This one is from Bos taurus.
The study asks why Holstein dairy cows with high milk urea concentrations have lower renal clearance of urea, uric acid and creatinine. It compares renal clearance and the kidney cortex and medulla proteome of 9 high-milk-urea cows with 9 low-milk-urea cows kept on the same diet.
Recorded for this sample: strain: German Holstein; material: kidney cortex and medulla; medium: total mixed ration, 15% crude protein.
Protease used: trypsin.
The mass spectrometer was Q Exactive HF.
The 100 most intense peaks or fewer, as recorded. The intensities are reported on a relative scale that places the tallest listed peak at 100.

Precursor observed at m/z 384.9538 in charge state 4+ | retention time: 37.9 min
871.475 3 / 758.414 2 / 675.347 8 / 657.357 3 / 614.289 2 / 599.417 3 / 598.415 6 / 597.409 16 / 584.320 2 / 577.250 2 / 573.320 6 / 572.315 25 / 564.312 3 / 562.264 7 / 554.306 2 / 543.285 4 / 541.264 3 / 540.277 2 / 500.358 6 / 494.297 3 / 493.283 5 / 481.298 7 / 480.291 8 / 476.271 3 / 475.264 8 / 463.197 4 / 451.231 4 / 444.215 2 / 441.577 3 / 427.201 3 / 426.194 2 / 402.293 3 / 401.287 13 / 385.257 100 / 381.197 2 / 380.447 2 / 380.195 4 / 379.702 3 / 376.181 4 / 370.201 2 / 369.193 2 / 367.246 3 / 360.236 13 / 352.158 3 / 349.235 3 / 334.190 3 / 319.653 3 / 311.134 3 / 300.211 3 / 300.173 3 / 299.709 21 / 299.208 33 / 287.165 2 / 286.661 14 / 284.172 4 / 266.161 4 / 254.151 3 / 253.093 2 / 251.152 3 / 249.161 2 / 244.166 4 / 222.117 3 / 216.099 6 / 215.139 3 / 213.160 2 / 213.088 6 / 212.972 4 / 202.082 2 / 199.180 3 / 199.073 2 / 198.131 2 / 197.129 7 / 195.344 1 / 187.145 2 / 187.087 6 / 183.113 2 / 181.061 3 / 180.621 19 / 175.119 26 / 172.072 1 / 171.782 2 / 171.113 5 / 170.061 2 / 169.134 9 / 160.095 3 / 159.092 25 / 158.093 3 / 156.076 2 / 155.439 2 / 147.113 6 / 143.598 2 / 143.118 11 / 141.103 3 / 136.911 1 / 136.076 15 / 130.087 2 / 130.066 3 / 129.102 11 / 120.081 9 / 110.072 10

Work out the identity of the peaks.
y1+ at 175.12 | y3+ at 360.24 | y3++ at 180.62 | y4+ at 475.26 | y4+++ at 159.09 | y5+ at 572.32 | y5++ at 286.66 | y6++ at 379.70 | y7+ at 871.48 | y9++ at 554.31 | b2+ at 216.10 | y1-NH3+ at 158.09 | y2-NH3++ at 143.60 | b2-NH3+ at 199.07 | int. VDHV at 451.23 | imm. H at 110.07 | y5++ M+1 at 287.17 | y4+ M+1 at 476.27 | y5+ M+1 at 573.32

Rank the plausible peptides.
1. SQVDHVIWPDGKR [0.99]

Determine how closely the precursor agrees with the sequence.
That is an error of +1.1 ppm, since the calculated m/z is 384.9534.